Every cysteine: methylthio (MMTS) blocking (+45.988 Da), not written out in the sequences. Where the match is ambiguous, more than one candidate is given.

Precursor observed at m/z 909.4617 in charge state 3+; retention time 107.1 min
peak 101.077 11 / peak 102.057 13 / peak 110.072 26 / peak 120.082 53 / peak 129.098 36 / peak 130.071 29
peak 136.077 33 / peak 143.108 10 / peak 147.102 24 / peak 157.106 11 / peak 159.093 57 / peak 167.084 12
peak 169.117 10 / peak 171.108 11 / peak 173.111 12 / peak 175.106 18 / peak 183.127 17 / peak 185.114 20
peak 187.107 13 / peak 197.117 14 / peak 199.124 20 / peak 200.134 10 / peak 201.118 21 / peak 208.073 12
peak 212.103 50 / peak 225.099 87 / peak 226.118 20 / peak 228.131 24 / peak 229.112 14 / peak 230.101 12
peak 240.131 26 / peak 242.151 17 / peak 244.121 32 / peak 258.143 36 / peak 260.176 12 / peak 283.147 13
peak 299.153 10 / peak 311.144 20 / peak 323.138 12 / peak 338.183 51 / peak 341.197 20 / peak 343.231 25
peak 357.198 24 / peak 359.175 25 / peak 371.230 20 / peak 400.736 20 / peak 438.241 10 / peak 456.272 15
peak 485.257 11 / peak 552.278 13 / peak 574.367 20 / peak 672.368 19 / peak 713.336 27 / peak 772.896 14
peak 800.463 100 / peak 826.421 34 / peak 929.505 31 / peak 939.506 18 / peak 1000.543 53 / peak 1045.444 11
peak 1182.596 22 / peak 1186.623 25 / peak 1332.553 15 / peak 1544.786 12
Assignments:
- y5, 574.367
- y7 +PE, 800.463
- y7++, 400.736
- y8 +E, 929.505
- y9 +A, 1000.543
- y10 +W, 1186.623
- y13 +PNF, 1544.786
- y13++, 772.896
- b2 +SH, 225.099
- b3 +L, 338.183
- b6 +FNN, 713.336
- b7 +I, 826.421
- b8 +L, 939.506
- b10 +NE, 1182.596
- internal-PN, 212.103
- imm H, 110.072
- imm F, 120.082
- imm W, 159.093
Proposed peptide: SHLFNNILNEPNFWAEPESAIRK
Est. probability: 99%
Modified residues: none; Matched intensity: 46%; Observed mass: 2725.363 Da
Looks chimeric with: LSGLLSEASFEEDFSGK/2 at m/z 908.44, with b3 258.143, b4 371.230, y9 1045.444, y12 1332.553

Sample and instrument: The biological source of the sample is Solanum tuberosum. Sample conditions: material: tuber tissue. Digestion was done with trypsin. Run on Q Exactive.